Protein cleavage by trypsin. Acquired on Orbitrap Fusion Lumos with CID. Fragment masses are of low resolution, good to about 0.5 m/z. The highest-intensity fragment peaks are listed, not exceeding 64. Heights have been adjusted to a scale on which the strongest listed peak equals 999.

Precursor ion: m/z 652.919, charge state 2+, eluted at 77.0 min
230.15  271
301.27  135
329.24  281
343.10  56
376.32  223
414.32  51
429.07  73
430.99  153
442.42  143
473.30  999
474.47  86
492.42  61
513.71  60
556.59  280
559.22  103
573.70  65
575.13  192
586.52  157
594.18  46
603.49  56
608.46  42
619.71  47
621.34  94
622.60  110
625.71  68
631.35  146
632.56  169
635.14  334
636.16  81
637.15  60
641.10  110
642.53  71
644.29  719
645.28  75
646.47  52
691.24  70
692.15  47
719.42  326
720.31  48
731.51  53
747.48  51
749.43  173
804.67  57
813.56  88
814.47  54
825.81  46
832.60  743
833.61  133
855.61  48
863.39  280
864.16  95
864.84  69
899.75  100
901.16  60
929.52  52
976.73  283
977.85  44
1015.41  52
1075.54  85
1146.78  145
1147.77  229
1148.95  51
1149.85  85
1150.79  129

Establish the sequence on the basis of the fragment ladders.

Neutral precursor mass: 1303.823 Da, from m/z 652.919 at charge 2+.

The y series goes from the C-terminus, and its starting value is water plus a proton (19.018):
y1 376.32: +357.30 = K(+229.16)
y2 473.30: +96.98 = P
y3 586.52: +113.22 = L/I
y4 749.43: +162.91 = Y
y5 863.39: +113.96 = N
y6 976.73: +113.34 = L/I
Spacing between the final y ion and MH+: 328.10 = V with the terminal +229.16

b series, read from the N-terminus, beginning at a proton (1.007):
b1 329.24: +328.23 = V with the terminal +229.16
b2 442.42: +113.18 = L/I
b3 556.59: +114.17 = N
b4 719.42: +162.83 = Y
b5 832.60: +113.18 = L/I
b6 929.52: +96.92 = P
Going from the last b ion to the whole peptide (MH+ minus water): 357.30 = K(+229.16)

The spectrum matches (tmt)-VLNYLPK(tmt), whose calculated mass is 1303.827 Da. The masses do not tell L from I, so that choice is not read from the ladders.

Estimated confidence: high
Peak identities: 301.27 a1; 329.24 b1; 376.32 y1; 414.32 a2; 442.42 b2; 473.30 y2; 474.47 y2 isotope; 556.59 b3; 586.52 y3; 644.29 precursor-H2O++; 719.42 b4; 720.31 b4 isotope; 731.51 y4-H2O; 749.43 y4; 832.60 b5; 833.61 b5 isotope; 863.39 y5; 929.52 b6; 976.73 y6; 977.85 y6 isotope